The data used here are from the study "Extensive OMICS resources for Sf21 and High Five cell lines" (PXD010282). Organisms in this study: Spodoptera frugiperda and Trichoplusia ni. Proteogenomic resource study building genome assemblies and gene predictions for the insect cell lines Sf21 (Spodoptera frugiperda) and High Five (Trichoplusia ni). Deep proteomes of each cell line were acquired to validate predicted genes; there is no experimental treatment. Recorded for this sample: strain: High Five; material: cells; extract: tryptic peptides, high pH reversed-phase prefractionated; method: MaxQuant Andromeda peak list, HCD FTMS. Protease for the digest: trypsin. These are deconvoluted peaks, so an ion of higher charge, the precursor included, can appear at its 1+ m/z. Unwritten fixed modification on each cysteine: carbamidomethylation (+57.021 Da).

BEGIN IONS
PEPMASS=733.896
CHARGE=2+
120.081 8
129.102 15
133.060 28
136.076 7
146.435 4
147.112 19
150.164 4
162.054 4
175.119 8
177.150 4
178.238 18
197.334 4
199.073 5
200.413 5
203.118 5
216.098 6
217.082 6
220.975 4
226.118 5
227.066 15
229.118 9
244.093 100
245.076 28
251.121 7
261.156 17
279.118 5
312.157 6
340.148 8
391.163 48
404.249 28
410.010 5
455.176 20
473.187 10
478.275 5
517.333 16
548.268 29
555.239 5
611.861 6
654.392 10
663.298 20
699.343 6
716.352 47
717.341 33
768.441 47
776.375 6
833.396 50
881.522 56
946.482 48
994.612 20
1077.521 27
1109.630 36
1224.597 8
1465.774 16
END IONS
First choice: EDLDLLNHLSGLK - confident
Chemical formula: C64H107N17O22
Theoretical neutral mass: 1465.7777 Da
Intensity explained: 36%
Backbone bonds with an ion: 9 of 12
Neutral mass: 1465.777 Da
Residues the ladder does not order: E1-D2, S10-L12
Fragment matches: y1-H2O at 129.102 | y1 at 147.112 | a2 at 217.082 | b2-H2O at 227.066 | b2 at 245.076 | b3-H2O at 340.148 | y4 at 404.249 | b4-H2O at 455.176 | b4 at 473.187 | internal LLNH at 478.275 | y5 at 517.333 | y11^2+ at 611.861 | y6 at 654.392 | y7 at 768.441 | y8 at 881.522 | y9 at 994.612 | y10 at 1109.630